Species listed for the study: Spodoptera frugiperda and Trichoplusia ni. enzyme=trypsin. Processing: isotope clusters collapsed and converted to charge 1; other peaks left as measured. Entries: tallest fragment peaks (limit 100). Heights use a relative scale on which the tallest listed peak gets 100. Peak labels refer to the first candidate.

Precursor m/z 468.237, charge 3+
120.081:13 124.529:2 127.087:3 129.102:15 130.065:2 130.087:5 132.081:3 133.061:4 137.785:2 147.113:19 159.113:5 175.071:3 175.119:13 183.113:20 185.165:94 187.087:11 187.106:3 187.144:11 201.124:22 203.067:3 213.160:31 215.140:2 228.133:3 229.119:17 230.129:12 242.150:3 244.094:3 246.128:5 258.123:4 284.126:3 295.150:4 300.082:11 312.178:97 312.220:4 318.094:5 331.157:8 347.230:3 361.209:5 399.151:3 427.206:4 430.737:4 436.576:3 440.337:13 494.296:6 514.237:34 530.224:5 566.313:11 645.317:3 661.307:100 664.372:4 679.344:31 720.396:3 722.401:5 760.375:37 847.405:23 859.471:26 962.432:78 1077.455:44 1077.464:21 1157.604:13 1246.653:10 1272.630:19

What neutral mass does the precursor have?
It is 1401.689 Da, since (m/z − 1.00728) × 3 gives that value.

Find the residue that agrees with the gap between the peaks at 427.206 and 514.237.
Gap 87.031: serine (S), residue mass 87.032.

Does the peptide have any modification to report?
Yes. Modification list: deamidation on N5.

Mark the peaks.
175.12 [y1 +R], 312.18 [y2 +H], 427.21 [y3 +D], 514.24 [y4 +S], 661.31 [y5 +F], 331.16 [y5++], 760.38 [y6 +V], 847.41 [y7 +S], 962.43 [y8 +N(deam)], 1077.46 [y9 +D], 645.32 [y11++ +VL], 213.16 [b2 +IV], 295.15 [y2-NH3], 530.22 [y9-H2O++], 185.17 [a2], 159.11 [int(SV-CO)], 175.07 [int(N(deam)S-CO)], 187.11 [int(SV)], 201.12 [int(LD-CO)], 203.07 [int(N(deam)S)], 229.12 [int(LD)], 300.08 [int(DN(deam)S-H2O)], 318.09 [int(DN(deam)S)], 120.08 [Imm-F]

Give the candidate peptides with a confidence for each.
IVLDN(deam)SVFSDHR
Assignment confidence: 0.99

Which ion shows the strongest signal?
Identity of m/z 661.307: y5 - the last 5 residues (FSDHR), charge 1+.

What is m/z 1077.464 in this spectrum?
The ion at m/z 1077.464 is y9, corresponding to the last 9 residues (DNSVFSDHR), charge 1+.

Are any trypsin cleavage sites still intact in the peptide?
There are none.